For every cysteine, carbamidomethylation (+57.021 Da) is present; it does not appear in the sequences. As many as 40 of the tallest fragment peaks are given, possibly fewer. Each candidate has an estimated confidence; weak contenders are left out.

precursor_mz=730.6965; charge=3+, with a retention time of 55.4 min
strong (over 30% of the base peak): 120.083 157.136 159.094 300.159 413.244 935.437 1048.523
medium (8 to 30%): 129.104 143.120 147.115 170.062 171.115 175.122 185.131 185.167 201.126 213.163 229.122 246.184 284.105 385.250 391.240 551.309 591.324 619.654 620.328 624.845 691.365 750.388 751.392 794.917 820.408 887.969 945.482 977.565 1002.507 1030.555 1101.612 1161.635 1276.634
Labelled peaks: 129.104 y1-H2O, 147.115 y1, 159.094 Imm-W, 246.184 y2, 284.105 b2-NH3, 794.917 y14^2, 887.969 y16^2, 945.482 y17^2, 1002.507 y18^2, 1030.555 y9
First choice: WNDSVSDEVKQEVDEALVK
Estimated probability: 90%
Mods: none
Precursor error: +8.6 ppm
Cleavages seen: 7 of 18
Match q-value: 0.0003
From protein: UPF0302 protein RAK27_17530 (RAK27_17530, A0AAW9JUD8)
Species: Carnobacterium maltaromaticum
Residues whose order the peaks leave open: S4-V5, S6-K10, Q11-L17
Further peaks fit a co-eluting peptide: AIDLIDEACATIR, 2+, precursor 730.88. Ions: 175.122 y1, 185.131 b2, 300.159 b3, 413.244 b4, 620.328 y5, 691.365 y6, 820.408 y7, 935.437 y8, 1048.523 y9, 1276.634 y11

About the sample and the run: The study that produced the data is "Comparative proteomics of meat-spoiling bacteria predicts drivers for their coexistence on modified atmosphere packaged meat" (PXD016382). The sample: material: bacterial cells; medium: meat simulation medium; time: exponential growth phase. The enzyme used for digestion was trypsin. Mass spectrometer: Q Exactive HF-X. Fragmentation method: HCD.